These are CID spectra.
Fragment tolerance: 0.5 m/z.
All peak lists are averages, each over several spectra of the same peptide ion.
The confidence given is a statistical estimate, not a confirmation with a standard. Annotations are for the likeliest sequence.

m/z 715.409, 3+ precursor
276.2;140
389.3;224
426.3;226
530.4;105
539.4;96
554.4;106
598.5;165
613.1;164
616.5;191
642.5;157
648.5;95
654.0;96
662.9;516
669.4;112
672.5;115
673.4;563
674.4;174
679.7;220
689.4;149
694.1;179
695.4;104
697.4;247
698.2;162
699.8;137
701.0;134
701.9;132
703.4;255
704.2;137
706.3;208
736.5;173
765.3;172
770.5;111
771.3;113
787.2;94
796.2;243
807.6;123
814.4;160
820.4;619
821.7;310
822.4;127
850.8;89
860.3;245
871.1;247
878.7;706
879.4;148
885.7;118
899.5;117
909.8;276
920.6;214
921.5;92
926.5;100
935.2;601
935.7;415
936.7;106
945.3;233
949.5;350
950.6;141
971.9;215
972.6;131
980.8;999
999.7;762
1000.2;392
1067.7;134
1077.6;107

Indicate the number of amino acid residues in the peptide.
It has 20 residues.

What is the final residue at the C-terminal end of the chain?
Lysine, i.e. K.

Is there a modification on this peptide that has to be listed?
No.

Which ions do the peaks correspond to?
276.2 (y2), 389.3 (y3), 616.5 (y5), 673.4 (y6), 820.4 (y7), 949.5 (y8), 1077.6 (y9), 539.4 (y9(2+)), 613.1 (y10(2+)), 669.4 (y11(2+)), 796.2 (y14(2+)), 860.3 (y15(2+)), 909.8 (y16(2+)), 945.3 (y17(2+)), 980.8 (y18(2+)), 426.3 (b5), 554.4 (b6), 807.6 (b9), 920.6 (b10), 1067.7 (b11), 598.5 (b12(2+)), 662.9 (b13(2+)), 736.5 (b14(2+)), 821.7 (b16(2+)), 878.7 (b17(2+)), 935.2 (b18(2+)), 999.7 (b19(2+)), 654.0 (b13-18(2+) or y18(3+)), 674.4 (y6 iso1), 921.5 (b10 iso1), 950.6 (y8 iso1)

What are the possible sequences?
AIAAVKPGVLFQEFGNIIEK, 99%

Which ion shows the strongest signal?
Peak at m/z 980.8, assigned y18(2+): the last 18 residues (AAVKPGVLFQEFGNIIEK), charge 2+.

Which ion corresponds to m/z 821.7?
Identity of m/z 821.7: b16(2+) - the first 16 residues (AIAAVKPGVLFQEFGN), charge 2+.